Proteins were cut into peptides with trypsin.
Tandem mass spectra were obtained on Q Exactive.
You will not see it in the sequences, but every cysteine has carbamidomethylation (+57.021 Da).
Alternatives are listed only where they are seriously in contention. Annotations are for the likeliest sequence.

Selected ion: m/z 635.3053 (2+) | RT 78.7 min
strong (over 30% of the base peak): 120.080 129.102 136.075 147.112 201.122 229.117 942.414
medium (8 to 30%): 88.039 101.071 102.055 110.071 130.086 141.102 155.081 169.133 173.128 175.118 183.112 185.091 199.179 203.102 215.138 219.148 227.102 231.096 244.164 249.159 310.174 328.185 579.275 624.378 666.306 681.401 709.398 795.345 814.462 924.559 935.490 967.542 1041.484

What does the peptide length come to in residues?
Its length is 11 residues.

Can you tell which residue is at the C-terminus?
K, that is, lysine.

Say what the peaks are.
147.112 -> y1; 310.174 -> y2; 579.275 -> y5; 666.306 -> y6; 795.345 -> y7; 942.414 -> y8; 1041.484 -> y9; 229.117 -> b2; 328.185 -> b3; 129.102 -> y1-H2O; 130.086 -> y1-NH3; 88.039 -> a1; 201.122 -> a2; 155.081 -> internal GP; 102.055 -> immonium E; 120.080 -> immonium F; 136.075 -> immonium Y

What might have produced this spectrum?
DIVFESGPDYK
Probability: 99%